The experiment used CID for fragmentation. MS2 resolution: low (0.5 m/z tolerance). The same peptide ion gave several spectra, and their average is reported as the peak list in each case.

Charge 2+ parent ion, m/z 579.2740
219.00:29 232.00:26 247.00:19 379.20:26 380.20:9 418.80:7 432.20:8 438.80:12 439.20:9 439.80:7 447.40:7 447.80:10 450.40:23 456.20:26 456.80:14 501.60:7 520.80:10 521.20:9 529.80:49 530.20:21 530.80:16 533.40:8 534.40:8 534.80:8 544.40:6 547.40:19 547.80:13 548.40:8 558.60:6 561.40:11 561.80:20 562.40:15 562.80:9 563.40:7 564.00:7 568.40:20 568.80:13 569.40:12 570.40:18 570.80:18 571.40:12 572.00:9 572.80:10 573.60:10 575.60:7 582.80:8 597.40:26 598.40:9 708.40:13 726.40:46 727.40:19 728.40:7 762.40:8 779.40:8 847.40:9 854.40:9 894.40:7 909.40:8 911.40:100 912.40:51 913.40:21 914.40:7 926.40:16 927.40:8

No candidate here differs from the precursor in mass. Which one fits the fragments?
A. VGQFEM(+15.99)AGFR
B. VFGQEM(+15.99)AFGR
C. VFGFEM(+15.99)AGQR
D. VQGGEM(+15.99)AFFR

(B)
Matches (b and y ions) = 10 for A, 15 for B, 6 for C and 1 for D.

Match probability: 99%
Ions assigned:
ion	m/z
y8	911.40
y8 M+1	912.40
y9++	529.80
y6	726.40
a2	219.00
y5	597.40
y8++	456.20
y3	379.20
y2	232.00
y4	450.40
b2	247.00
y6 M+1	727.40
p-H2O++	570.40
b8	926.40
b6 or y6-H2O	708.40
b5	561.40
y7	854.40
y5 M+1	598.40
y3 M+1	380.20
b7	779.40
b8 M+1	927.40
b7-NH3	762.40
b8-NH3	909.40
y8-NH3	894.40
y7-H2O++	418.80
b5-NH3	544.40